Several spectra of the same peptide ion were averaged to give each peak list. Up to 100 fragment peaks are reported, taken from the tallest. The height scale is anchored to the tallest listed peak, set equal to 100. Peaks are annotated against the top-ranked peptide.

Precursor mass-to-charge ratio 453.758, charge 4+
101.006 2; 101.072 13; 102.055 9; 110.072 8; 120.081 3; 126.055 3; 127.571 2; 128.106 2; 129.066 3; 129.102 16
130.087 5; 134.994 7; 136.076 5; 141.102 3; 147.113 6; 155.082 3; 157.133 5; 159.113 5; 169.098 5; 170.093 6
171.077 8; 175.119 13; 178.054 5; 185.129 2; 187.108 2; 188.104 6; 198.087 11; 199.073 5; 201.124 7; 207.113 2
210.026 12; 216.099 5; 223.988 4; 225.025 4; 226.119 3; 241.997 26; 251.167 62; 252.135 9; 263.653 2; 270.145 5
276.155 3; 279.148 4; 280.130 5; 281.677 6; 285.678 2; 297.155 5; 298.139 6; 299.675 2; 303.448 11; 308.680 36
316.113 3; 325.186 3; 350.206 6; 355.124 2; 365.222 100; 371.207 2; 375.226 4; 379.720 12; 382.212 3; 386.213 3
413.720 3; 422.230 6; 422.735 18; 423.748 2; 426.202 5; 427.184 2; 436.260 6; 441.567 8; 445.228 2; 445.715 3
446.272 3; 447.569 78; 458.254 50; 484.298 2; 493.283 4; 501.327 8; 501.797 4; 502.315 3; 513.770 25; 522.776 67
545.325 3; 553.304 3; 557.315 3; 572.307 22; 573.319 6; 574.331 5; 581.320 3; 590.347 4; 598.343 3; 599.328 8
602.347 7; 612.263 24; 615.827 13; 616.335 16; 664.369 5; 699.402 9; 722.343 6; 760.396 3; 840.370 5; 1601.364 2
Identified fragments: {"y1": 175.119, "y4": 501.327, "y4(2+)": 251.167, "y5(2+)": 308.680, "y6(2+)": 365.222, "y7(2+)": 422.735, "y8(2+)": 458.254, "y9(2+)": 522.776, "y10(2+)": 572.307, "y11(2+)": 615.827, "b2": 185.129, "y4-17": 484.298, "y5-17": 599.328, "y9-18(2+)": 513.770, "a2": 157.133, "SV-28 internal": 159.113, "SV-18 internal": 169.098, "SV internal": 187.108, "QS-28 internal": 188.104, "QS-18 internal": 198.087, "QS internal": 216.099, "EAD internal": 316.113, "immonium Q": 101.072, "immonium E": 102.055, "y11(2+) M+1": 616.335}
Ranked matches:
1) LALRQSVEADIN[Deamidated]GLRR | 99%
Stretches of unproven order: L1-A2, L3-Q5, G13-R15

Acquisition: organism=Escherichia coli. Precursor fragmentation: HCD.